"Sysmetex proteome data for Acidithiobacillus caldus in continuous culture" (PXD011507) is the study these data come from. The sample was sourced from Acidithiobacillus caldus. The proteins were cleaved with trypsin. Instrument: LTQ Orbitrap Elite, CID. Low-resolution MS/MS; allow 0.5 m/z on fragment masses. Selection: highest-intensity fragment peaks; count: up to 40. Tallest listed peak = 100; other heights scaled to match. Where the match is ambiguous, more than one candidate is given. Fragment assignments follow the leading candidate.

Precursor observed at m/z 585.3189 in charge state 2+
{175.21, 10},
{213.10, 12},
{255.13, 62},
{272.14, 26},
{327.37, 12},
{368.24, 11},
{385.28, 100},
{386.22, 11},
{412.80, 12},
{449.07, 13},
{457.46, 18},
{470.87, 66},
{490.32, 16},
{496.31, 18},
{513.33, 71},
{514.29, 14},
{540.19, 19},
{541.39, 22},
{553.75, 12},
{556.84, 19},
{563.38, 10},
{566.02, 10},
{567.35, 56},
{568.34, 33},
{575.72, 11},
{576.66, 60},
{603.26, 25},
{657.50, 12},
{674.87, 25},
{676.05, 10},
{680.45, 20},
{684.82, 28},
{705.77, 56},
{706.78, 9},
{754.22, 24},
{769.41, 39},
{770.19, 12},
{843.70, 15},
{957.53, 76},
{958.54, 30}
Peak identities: [(496.31, "y4"), (567.35, "y5"), (680.45, "y6"), (957.53, "y8"), (213.10, "b2"), (327.37, "b3"), (490.32, "b4"), (657.50, "b6-NH3"), (576.66, "precursor-H2O++"), (958.54, "y8 isotope")]
Sequence: VINYLADSFK
Reliability: 99%
Molecular formula: C55H84N12O16 | Monoisotopic mass: 1168.6128 Da | Precursor error: +8.9 ppm | Matched intensity: 28% | Backbone bonds with an ion: 5 of 9 | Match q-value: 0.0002 | Protein: Chaperone protein DnaK (dnaK, A0A1E7YMD0) | Organism: Acidithiobacillus caldus